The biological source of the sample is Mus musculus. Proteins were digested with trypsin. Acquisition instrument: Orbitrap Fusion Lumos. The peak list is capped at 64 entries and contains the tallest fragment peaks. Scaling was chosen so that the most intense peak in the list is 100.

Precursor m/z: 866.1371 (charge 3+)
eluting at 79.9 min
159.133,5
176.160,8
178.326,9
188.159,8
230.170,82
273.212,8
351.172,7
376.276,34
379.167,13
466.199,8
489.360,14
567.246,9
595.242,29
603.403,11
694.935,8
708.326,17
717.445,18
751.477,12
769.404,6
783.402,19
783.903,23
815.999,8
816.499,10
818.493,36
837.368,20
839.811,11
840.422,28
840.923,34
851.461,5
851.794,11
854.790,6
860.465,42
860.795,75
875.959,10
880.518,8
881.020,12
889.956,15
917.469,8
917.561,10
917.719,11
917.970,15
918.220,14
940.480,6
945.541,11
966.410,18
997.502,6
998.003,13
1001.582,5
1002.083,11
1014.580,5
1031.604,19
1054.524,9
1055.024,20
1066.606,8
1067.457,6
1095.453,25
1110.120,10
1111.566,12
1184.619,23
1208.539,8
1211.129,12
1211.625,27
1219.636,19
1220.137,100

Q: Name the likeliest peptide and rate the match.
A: [TMT6plex]-C[Methylthio]SELEEELK[TMT6plex]NVTNNLK[TMT6plex]
How sure: very high, 99%

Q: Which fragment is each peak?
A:
mz,ion
376.276,y1
489.360,y2
603.403,y3
717.445,y4
818.493,y5
917.561,y6
1031.604,y7
694.935,y8^2
751.477,y9^2
815.999,y10^2
880.518,y11^2
1001.582,y13^2
379.167,b1
466.199,b2
595.242,b3
708.326,b4
837.368,b5
966.410,b6
1095.453,b7
1208.539,b8
783.402,b9^2
840.422,b10^2
889.956,b11^2
940.480,b12^2
997.502,b13^2
1054.524,b14^2
1014.580,y7-17
351.172,a1
567.246,a3
1067.457,a7
860.465,prec-17^3
230.170,whole tag
783.903,b9^2 13C
816.499,y10^2 13C
840.923,b10^2 13C
860.795,prec-17^3 13C
881.020,y11^2 13C
998.003,b13^2 13C
1002.083,y13^2 13C
1055.024,b14^2 13C

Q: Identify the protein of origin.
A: Tropomyosin alpha-3 chain (Tpm3, P21107), residues 191 to 206.

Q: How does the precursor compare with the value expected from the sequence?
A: Taking 866.1358 as the calculated m/z, the error equals +1.5 ppm.

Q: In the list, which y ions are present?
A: y1, y2, y3, y4, y5, y6, y7, y8, y9, y10, y11 and y13.

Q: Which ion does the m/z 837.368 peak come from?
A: m/z 837.368 is labelled b5, which refers to the first 5 residues (CSELE), charge 1+.